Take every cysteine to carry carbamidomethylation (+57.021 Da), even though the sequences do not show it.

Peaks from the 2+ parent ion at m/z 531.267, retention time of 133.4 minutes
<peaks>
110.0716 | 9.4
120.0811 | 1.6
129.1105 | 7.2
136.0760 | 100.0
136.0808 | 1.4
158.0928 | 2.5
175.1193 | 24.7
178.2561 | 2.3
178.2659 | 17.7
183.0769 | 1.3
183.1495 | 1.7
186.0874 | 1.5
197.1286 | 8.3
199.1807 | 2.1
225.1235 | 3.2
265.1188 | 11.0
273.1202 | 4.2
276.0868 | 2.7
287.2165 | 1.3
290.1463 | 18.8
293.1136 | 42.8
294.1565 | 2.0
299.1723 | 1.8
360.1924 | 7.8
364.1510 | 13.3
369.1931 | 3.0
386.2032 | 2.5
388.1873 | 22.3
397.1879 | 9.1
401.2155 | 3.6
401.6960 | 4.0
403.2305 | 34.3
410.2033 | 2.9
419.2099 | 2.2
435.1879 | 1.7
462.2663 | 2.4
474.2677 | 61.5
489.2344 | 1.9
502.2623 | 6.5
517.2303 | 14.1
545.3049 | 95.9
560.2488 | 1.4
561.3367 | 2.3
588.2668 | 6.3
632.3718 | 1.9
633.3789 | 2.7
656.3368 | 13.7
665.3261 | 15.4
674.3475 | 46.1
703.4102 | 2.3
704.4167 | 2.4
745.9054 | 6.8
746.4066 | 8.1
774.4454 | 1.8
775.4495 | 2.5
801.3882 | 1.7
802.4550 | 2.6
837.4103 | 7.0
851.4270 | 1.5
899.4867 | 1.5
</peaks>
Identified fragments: 175.1193: y1 +R, 290.1463: y2 +D, 403.2305: y3 +L, 474.2677: y4 +A, 545.3049: y5 +A, 674.3475: y6 +E, 837.4103: y7 +Y, 419.2099: y7^2+, 225.1235: b2 +(-17.03)-QL, 388.1873: b3 +Y, 517.2303: b4 +E, 588.2668: b5 +A, 158.0928: y1-NH3, 273.1202: y2-NH3, 386.2032: y3-NH3, 656.3368: y6-H2O, 410.2033: y7-H2O^2+, 197.1286: a2, 360.1924: a3, 489.2344: a4, 265.1188: internal YE-CO, 293.1136: internal YE, 364.1510: internal YEA, 435.1879: internal YEAA, 136.0760: imm(Y)
Call: (-17.03)-QLYEAALDR
Chance of being right: 99%
Calculated mass: 1060.5189 Da
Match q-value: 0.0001
Protein's organism: Rhizobium etli
Neutral mass: 1060.519 Da
Order not fixed by the main ion series: Q1-L2

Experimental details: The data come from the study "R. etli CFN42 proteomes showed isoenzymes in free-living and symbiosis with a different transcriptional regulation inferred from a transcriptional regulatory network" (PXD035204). Species: Rhizobium etli CFN 42. Experimental condition: strain: CFN42; material: free-living cells; setting: free-living culture; time: 6 h growth; medium: minimal medium with ammonium chloride and succinate. Digestion protease: trypsin. Setup: LTQ, HCD.